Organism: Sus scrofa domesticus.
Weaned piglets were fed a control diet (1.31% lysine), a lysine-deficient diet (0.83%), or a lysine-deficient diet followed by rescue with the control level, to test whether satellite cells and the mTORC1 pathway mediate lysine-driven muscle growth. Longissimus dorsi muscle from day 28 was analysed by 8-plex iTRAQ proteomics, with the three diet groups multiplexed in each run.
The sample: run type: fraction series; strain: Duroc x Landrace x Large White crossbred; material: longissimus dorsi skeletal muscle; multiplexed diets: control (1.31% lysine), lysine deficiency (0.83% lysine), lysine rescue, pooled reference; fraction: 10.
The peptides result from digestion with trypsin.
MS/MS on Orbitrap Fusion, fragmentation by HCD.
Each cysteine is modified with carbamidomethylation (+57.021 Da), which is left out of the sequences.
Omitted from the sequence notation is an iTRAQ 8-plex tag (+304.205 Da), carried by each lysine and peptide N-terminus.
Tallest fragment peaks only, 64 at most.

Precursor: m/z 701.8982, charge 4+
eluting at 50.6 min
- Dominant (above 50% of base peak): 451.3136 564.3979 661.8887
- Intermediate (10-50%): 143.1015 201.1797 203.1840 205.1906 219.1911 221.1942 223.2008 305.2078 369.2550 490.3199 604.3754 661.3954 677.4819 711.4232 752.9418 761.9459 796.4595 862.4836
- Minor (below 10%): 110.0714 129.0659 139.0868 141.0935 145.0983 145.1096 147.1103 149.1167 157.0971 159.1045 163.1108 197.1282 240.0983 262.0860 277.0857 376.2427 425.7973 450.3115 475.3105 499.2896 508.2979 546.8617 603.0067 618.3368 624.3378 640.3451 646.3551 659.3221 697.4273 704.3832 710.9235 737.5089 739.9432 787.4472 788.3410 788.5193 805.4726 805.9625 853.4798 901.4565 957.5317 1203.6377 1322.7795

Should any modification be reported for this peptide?
Yes, the peptide is modified: oxidation on M11.

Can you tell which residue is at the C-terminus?
K, lysine.

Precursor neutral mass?
That works out to 2803.564 Da: (m/z − 1.00728) × 4.

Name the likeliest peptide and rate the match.
KLELDDVTSNM[Oxidation]EQIIK [99%]

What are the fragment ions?
262.0860 int NM[Oxidation] | 277.0857 int M[Oxidation]E | 369.2550 b1++ | 425.7973 b2++ | 451.3136 y1 | 490.3199 b3++ | 546.8617 b4++ | 564.3979 y2 | 604.3754 b5++ | 661.8887 b6++ | 677.4819 y3 | 711.4232 b7++ | 737.5089 b1 | 752.9418 b8-H2O++ | 761.9459 b8++ | 788.5193 y4-NH3 | 796.4595 b9-H2O++ | 853.4798 b10-H2O++ | 862.4836 b10++ | 1322.7795 b6

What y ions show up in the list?
y1, y2 and y3.